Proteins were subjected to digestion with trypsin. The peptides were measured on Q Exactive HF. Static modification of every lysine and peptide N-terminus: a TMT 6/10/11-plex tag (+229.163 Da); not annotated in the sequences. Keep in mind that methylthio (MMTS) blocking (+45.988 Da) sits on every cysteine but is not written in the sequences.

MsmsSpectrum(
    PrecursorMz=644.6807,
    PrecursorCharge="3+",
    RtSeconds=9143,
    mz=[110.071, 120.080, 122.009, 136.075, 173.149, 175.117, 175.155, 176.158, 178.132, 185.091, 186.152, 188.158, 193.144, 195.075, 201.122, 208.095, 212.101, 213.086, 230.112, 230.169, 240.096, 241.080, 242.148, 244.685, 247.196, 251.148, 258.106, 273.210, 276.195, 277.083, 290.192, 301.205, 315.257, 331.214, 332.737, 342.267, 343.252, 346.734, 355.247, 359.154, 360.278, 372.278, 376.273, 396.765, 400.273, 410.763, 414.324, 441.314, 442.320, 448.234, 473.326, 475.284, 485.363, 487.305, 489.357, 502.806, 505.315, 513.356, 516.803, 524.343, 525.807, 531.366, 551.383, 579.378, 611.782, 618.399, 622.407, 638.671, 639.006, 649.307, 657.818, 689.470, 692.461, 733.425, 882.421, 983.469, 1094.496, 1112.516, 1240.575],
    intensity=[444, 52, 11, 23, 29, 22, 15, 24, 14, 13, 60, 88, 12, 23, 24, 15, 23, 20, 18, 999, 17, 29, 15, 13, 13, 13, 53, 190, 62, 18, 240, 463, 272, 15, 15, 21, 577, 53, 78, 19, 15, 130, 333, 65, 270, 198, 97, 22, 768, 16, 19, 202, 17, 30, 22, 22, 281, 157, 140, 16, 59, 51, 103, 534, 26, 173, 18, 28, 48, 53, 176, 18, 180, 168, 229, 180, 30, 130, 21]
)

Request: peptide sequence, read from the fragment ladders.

Precursor m/z 644.6807, charge 3+, neutral mass 1931.020 Da.

y series, C-terminal residue first, counted from water plus a proton (19.018):
y1 376.273: +357.255 = K(+229.16)
y2 505.315: +129.042 = E
y3 618.399: +113.084 = L/I
y4 733.425: +115.026 = D
y5 882.421: +148.996 = C(+45.99)
y6 983.469: +101.048 = T
y7 1112.516: +129.047 = E
y8 1240.575: +128.059 = Q
From the last y ion to the intact peptide (MH+): 691.45 = residues left unassigned

b series read N-terminus first; origin at a proton (1.007):
b1 343.252: +342.245 = L/I with the terminal +229.16
b2 442.320: +99.068 = V
b3 579.378: +137.058 = H
b4 692.461: +113.083 = L/I

Result: IVHLQETCDLEK, 1931.026 Da (calculated). The steps do not tell L from I, so the letters chosen there are not shown by the ladders.

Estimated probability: 0.99
Assignments: y(1) +K 376.273; y(2) +E 505.315; y(3) +L 618.399; y(4) +D 733.425; y(5) +C 882.421; y(6) +T 983.469; y(7) +E 1112.516; y(8) +Q 1240.575; b(1) +I 343.252; b(2) +V 442.320; b(3) +H 579.378; b(3)(2+) 290.192; b(4) +L 692.461; b(4)(2+) 346.734; b(5)(2+) +Q 410.763; b(6)(2+) +E 475.284; b(7)(2+) +T 525.807; b(9)(2+) +CD 657.818; y(2)-18 487.305; y(7)-18 1094.496; y(8)-18(2+) 611.782; b(7)-18(2+) 516.803; b(9)-17(2+) 649.307; a(1) 315.257; a(2) 414.324; a(3) 551.383; p-18(3+) 638.671; p-17(3+) 639.006; int. QE-28 230.112; int. QE-18 240.096; int. LQ 242.148; int. HL 251.148; int. QE 258.106; int. QET 359.154; imm. H 110.071; intact tag 230.169